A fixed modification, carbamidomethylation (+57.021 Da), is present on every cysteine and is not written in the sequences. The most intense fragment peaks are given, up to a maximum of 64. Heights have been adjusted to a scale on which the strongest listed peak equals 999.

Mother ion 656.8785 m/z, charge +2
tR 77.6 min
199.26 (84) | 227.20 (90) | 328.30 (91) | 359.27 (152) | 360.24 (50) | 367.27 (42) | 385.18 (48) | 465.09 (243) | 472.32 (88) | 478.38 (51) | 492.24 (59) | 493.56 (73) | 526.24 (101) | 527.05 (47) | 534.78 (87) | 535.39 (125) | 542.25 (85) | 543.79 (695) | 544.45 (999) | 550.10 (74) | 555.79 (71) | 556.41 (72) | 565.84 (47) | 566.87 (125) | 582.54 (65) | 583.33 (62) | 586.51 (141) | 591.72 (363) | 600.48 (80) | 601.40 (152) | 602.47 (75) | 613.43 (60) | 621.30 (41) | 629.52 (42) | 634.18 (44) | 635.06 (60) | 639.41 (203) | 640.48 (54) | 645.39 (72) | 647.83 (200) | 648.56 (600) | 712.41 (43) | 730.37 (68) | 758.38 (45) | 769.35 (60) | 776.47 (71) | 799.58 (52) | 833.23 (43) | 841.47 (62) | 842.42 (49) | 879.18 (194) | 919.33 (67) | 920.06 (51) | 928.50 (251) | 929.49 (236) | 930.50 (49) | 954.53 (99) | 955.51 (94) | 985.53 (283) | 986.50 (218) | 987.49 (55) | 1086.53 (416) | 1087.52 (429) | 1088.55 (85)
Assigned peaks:
* 199.26 = a2
* 227.20 = b2
* 328.30 = b3
* 359.27 = y3
* 360.24 = y3 M+1
* 367.27 = b4-H2O
* 385.18 = b4
* 465.09 = y8++
* 472.32 = y4
* 534.78 = y10-H2O++
* 543.79 = y10++
* 591.72 = b11++ or y11-H2O++
* 600.48 = y11++
* 601.40 = y5
* 602.47 = y5 M+1
* 647.83 = prec-H2O++
* 730.37 = y6
* 841.47 = b8
* 928.50 = y8
* 954.53 = b9
* 985.53 = y9
* 986.50 = y9 M+1
* 1086.53 = y10
Peptide call: LITGPTEEIRAL
Assignment confidence: near certain
Other contenders: none close
Mods: none | Elemental formula: C58H101N15O19 | Explained intensity: 44% | Neutral mass: 1311.742 Da | Order taken from the database: P5-T6, R10-L12

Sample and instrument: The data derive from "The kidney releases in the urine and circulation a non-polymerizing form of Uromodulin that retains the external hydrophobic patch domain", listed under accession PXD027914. Origin (species): Homo sapiens. Conditions of this sample: method: Orbitrap Fusion Lumos, chymotrypsin digest, CID. Proteins were cut into peptides with chymotrypsin. The fragmentation method was CID. Fragment m/z values are accurate only to about 0.5.